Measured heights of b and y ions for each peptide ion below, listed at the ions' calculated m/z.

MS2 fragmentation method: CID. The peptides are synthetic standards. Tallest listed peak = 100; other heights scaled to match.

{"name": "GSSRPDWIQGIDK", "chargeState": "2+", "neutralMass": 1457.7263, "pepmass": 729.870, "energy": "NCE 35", "ms2": [[232.0928, 1, "b3"], [262.1397, 21, "y2"], [300.6404, 2, "b6 2+"], [337.1976, 1, "y6 2+"], [375.2238, 5, "y3"], [388.1939, 13, "b4"], [393.6801, 1, "b7 2+"], [430.2372, 1, "y7 2+"], [432.2453, 31, "y4"], [450.2221, 2, "b8 2+"], [485.2467, 5, "b5"], [514.2514, 2, "b9 2+"], [536.2771, 2, "y9 2+"], [542.7621, 12, "b10 2+"], [560.3038, 14, "y5"], [599.3042, 7, "b11 2+"], [600.2736, 100, "b6"], [614.3276, 5, "y10 2+"], [673.3879, 12, "y6"], [701.3597, 9, "y12 2+"], [786.3529, 25, "b7"], [859.4672, 80, "y7"], [899.4370, 42, "b8"], [974.4942, 2, "y8"], [1027.4956, 54, "b9"], [1071.5470, 23, "y9"], [1084.5171, 23, "b10"], [1197.6011, 44, "b11"], [1227.6481, 1, "y10"], [1312.6281, 42, "b12"], [1314.6801, 1, "y11"]]}

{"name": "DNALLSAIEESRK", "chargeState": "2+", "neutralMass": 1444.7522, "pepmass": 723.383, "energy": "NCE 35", "ms2": [[230.0771, 13, "b2"], [301.1143, 34, "b3"], [303.2139, 2, "y2"], [381.2112, 1, "y6 2+"], [390.2459, 9, "y3"], [414.1983, 19, "b4"], [416.7298, 1, "y7 2+"], [460.2458, 2, "y8 2+"], [516.7878, 8, "y9 2+"], [519.2885, 15, "y4"], [527.2824, 12, "b5"], [573.3299, 17, "y10 2+"], [608.8484, 20, "y11 2+"], [614.3144, 4, "b6"], [648.3311, 30, "y5"], [650.3306, 5, "b12 2+"], [665.8699, 60, "y12 2+"], [685.3515, 4, "b7"], [761.4152, 32, "y6"], [798.4356, 4, "b8"], [832.4523, 35, "y7"], [919.4843, 100, "y8"], [927.4782, 3, "b9"], [1032.5684, 61, "y9"], [1056.5208, 4, "b10"], [1143.5529, 1, "b11"], [1145.6525, 10, "y10"], [1216.6896, 2, "y11"], [1299.6539, 7, "b12"]]}

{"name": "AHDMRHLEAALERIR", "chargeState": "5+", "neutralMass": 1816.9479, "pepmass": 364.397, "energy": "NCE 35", "ms2": [[148.7729, 1, "y3 3+"], [175.1190, 1, "y1"], [191.7871, 1, "y4 3+"], [204.4288, 1, "b5 3+"], [209.1033, 2, "b2"], [222.6557, 1, "y3 2+"], [228.0890, 1, "b4 2+"], [229.4818, 1, "y5 3+"], [250.1151, 1, "b6 3+"], [253.1608, 1, "y6 3+"], [276.8398, 1, "y7 3+"], [287.1770, 1, "y4 2+"], [288.2030, 1, "y2"], [306.1396, 2, "b5 2+"], [324.1302, 16, "b3"], [330.8240, 4, "b8 3+"], [343.7190, 2, "y5 2+"], [354.5030, 1, "b9 3+"], [357.5487, 1, "y9 3+"], [374.6690, 100, "b6 2+"], [378.1821, 1, "b10 3+"], [379.2376, 3, "y6 2+"], [403.2350, 4, "y10 3+"], [414.7561, 12, "y7 2+"], [431.2111, 1, "b7 2+"], [444.3041, 1, "y3"], [455.1707, 1, "b4"], [455.2687, 1, "y11 3+"], [479.2774, 4, "y8 2+"], [495.7323, 1, "b8 2+"], [498.9489, 1, "y12 3+"], [510.9247, 1, "b13 3+"], [531.2509, 1, "b9 2+"], [535.8195, 1, "y9 2+"], [537.2912, 1, "y13 3+"], [548.6193, 1, "b14 3+"], [566.7695, 1, "b10 2+"], [573.3467, 1, "y4"], [604.3489, 1, "y10 2+"], [611.2719, 1, "b5"], [623.3115, 1, "b11 2+"], [686.4308, 1, "y5"], [687.8328, 1, "b12 2+"], [748.3307, 1, "b6"], [757.4679, 1, "y6"]]}

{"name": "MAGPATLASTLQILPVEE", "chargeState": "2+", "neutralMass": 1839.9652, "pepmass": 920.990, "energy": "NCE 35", "ms2": [[260.1064, 1, "b3"], [277.1030, 2, "y2"], [376.1714, 1, "y3"], [428.1962, 1, "b5"], [473.2242, 65, "y4"], [529.2439, 1, "b6"], [586.3083, 46, "y5"], [642.3279, 1, "b7"], [699.3923, 4, "y6"], [713.3651, 5, "b8"], [800.3971, 2, "b9"], [827.4509, 13, "y7"], [901.4448, 4, "b10"], [940.5350, 4, "y8"], [1014.5289, 11, "b11"], [1041.5826, 4, "y9"], [1128.6146, 9, "y10"], [1142.5874, 6, "b12"], [1199.6519, 3, "y11"], [1255.6715, 55, "b13"], [1312.7358, 2, "y12"], [1368.7555, 100, "b14"], [1413.7836, 1, "y13"], [1465.8083, 1, "b15"], [1484.8207, 1, "y14"], [1564.8767, 8, "b16"], [1581.8734, 1, "y15"], [1693.9193, 1, "b17"], [1709.9320, 1, "y17"]]}

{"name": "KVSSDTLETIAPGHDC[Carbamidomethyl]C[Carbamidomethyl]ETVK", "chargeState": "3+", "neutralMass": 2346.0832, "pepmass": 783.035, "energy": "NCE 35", "ms2": [[228.1707, 1, "b2"], [246.1812, 1, "y2"], [259.1345, 1, "b5 2+"], [315.2027, 1, "b3"], [347.2289, 3, "y3"], [366.2003, 1, "b7 2+"], [402.2347, 2, "b4"], [430.7216, 2, "b8 2+"], [456.1835, 2, "y7 2+"], [476.2715, 2, "y4"], [481.2455, 4, "b9 2+"], [517.2617, 8, "b5"], [524.7130, 15, "y8 2+"], [553.2237, 6, "y9 2+"], [573.3060, 3, "b11 2+"], [601.7501, 97, "y10 2+"], [618.3093, 4, "b6"], [636.3021, 5, "y5"], [637.2686, 26, "y11 2+"], [650.3432, 2, "b13 2+"], [718.8726, 9, "b14 2+"], [731.3934, 9, "b7"], [744.3345, 14, "y13 2+"], [776.3861, 1, "b15 2+"], [796.3328, 11, "y6"], [808.8558, 4, "y14 2+"], [856.4014, 5, "b16 2+"], [860.4360, 10, "b8"], [865.3978, 4, "y15 2+"], [911.3597, 13, "y7"], [915.9217, 12, "y16 2+"], [936.4167, 2, "b17 2+"], [961.4836, 17, "b9"], [973.4351, 13, "y17 2+"], [1000.9380, 3, "b18 2+"], [1016.9512, 14, "y18 2+"], [1048.4187, 10, "y8"], [1051.4619, 18, "b19 2+"], [1060.4672, 100, "y19 2+"], [1074.5677, 17, "b10"], [1100.9961, 17, "b20 2+"], [1105.4401, 7, "y9"], [1110.0013, 67, "y20 2+"], [1145.6049, 38, "b11"], [1202.4929, 81, "y10"], [1242.6576, 1, "b12"], [1273.5300, 20, "y11"], [1299.6791, 2, "b13"], [1386.6140, 3, "y12"], [1436.7380, 1, "b14"], [1487.6617, 3, "y13"], [1551.7649, 1, "b15"], [1616.7043, 1, "y14"]]}

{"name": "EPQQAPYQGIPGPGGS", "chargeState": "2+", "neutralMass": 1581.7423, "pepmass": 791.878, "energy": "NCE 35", "ms2": [[317.1456, 4, "y4"], [355.1612, 1, "b3"], [374.1670, 2, "y5"], [471.2198, 69, "y6"], [483.2198, 1, "b4"], [554.2569, 6, "b5"], [584.3038, 2, "y7"], [641.3253, 4, "y8"], [651.3097, 1, "b6"], [769.3839, 7, "y9"], [814.3730, 3, "b7"], [932.4472, 1, "y10"], [942.4316, 5, "b8"], [999.4531, 1, "b9"], [1029.5000, 11, "y11"], [1100.5371, 1, "y12"], [1112.5371, 100, "b10"], [1209.5898, 1, "b11"], [1228.5957, 1, "y13"], [1266.6113, 2, "b12"], [1363.6641, 1, "b13"], [1420.6855, 1, "b14"], [1453.7070, 1, "y15"]]}